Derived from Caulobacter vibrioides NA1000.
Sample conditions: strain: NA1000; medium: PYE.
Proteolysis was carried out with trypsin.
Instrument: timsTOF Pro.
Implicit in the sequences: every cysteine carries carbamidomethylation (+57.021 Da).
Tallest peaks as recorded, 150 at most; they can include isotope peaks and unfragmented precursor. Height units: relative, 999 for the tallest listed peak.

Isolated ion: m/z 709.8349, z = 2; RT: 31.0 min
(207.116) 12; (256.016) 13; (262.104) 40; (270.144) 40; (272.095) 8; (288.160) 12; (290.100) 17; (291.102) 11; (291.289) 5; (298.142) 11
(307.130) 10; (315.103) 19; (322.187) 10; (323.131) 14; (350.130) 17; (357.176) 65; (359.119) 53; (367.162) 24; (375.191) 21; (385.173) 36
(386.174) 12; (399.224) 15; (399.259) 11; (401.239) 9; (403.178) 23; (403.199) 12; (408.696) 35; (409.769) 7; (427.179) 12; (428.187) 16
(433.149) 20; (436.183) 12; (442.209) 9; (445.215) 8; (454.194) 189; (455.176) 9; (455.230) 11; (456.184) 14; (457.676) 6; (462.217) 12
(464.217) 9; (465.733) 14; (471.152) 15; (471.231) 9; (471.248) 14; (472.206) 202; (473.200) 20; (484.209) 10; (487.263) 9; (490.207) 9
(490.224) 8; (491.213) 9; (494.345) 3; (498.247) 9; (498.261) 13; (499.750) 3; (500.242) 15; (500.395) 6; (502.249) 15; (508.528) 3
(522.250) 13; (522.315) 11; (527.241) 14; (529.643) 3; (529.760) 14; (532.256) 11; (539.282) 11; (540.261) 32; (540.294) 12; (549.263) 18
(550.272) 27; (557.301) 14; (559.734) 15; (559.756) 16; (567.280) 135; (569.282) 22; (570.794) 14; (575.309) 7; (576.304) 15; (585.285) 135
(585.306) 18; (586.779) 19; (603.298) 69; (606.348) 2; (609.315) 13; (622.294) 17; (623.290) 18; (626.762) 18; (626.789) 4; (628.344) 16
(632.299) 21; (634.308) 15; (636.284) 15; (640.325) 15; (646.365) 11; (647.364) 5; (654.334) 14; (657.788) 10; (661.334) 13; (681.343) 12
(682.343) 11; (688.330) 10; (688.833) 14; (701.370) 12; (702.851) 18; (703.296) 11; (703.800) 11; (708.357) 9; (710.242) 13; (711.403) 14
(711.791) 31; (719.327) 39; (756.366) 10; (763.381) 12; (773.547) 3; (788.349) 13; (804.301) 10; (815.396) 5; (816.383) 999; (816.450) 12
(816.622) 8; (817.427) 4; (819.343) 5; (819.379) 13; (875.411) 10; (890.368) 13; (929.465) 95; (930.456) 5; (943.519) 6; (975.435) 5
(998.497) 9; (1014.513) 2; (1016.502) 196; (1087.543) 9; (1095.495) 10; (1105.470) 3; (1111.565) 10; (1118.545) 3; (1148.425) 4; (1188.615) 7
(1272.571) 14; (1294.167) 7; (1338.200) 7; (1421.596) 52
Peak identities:
m/z 632.299: y5
m/z 719.327: y6 +S
m/z 816.383: y7 +P
m/z 408.696: y7 2+
m/z 929.465: y8 +I
m/z 1016.502: y9 +S
m/z 290.100: b3 +SDS
m/z 403.178: b4 +L
m/z 603.298: b6 +SI
m/z 1014.513: b10
m/z 500.242: y4-H2O
m/z 998.497: y9-H2O
m/z 499.750: y9-H2O 2+
m/z 1111.565: y10-H2O
m/z 385.173: b4-H2O
m/z 472.206: b5-H2O
m/z 585.285: b6-H2O
m/z 262.104: a3
m/z 401.239: int SLSI
m/z 386.174: b4-H2O isotope
Top candidate: SDSLSIPSNLDDR - 90%
Elemental formula: C57H95N17O25; Mass error: -9.3 ppm; Matched intensity: 50%; Cleavages seen: 7 of 12; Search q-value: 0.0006; Source protein: YjgP/YjgQ family membrane permease (CCNA_01761, A0A0H3C7C4); Position in protein: 231-243; Order not fixed by the main ion series: S1-S3, N9-L10, D11-R13